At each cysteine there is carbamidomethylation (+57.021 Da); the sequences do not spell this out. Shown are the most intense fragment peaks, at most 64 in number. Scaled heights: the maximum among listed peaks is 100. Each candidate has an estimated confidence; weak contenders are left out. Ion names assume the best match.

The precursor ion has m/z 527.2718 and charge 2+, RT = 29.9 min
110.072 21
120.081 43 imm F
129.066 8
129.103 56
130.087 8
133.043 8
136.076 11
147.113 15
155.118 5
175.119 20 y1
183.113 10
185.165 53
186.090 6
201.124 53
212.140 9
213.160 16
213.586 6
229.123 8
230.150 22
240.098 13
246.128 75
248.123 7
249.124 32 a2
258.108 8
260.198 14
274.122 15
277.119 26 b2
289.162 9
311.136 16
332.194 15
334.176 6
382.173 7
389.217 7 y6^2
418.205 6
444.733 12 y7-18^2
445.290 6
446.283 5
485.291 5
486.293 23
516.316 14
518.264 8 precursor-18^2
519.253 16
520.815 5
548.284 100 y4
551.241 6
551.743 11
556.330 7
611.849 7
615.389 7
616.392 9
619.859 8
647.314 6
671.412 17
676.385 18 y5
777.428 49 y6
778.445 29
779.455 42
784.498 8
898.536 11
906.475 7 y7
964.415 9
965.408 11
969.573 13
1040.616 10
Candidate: FETKPFER
Confidence: very high, 99%
Other candidates: nothing close
Modified residues: none | Chemical formula: C49H72N12O14 | Error: -0.0 ppm | Share of listed intensity explained: 29% | Backbone bonds with an ion: 5 of 7 | Source protein: F-box only protein 50 (nccrp1, Q568V3) | Species: Danio rerio | Neutral mass: 1052.529 Da

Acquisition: Derived from Danio rerio. Sample conditions: material: gastrointestinal tract. Protease for the digest: trypsin. Note that the data were acquired on Q Exactive HF with HCD fragmentation.